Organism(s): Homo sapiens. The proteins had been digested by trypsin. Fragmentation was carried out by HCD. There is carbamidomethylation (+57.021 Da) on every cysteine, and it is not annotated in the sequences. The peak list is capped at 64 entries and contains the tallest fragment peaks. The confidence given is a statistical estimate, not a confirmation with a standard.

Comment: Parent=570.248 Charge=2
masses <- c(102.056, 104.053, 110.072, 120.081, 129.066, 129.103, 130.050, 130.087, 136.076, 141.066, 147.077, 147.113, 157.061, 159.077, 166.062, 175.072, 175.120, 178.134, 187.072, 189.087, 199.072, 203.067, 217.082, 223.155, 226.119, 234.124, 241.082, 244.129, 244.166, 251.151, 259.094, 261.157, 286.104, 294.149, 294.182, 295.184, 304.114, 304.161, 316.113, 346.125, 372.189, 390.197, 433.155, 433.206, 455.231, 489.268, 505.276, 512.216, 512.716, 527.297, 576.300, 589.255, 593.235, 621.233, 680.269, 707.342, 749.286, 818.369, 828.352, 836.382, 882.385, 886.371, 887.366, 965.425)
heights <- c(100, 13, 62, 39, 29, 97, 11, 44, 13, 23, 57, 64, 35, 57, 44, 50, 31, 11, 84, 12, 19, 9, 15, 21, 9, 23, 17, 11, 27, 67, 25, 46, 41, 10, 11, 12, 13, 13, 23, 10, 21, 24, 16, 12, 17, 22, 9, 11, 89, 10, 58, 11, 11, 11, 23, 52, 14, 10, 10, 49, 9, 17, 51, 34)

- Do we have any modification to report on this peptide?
  None.

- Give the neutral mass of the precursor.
  Result 1138.481 Da; calc: (m/z − 1.00728) × 2.

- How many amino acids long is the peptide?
  10 residues long.

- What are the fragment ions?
  y1 = 147.113; y2 = 261.157; y3 = 390.197; y4 = 489.268; y5 = 576.300; y6 = 707.342; y7 = 836.382; y8 = 965.425; b2 = 175.072; b3 = 304.114; b4 = 433.155; y1-H2O = 129.103; y1-NH3 = 130.087; y2-NH3 = 244.129; y3-H2O = 372.189; y7-H2O = 818.369; b2-H2O = 157.061; b3-H2O = 286.104; a2 = 147.077; internal-SEE = 346.125; imm E = 102.056; imm M = 104.053

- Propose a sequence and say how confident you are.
  SSEEMSVENK, 99%

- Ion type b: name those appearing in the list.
  b2, b3 and b4.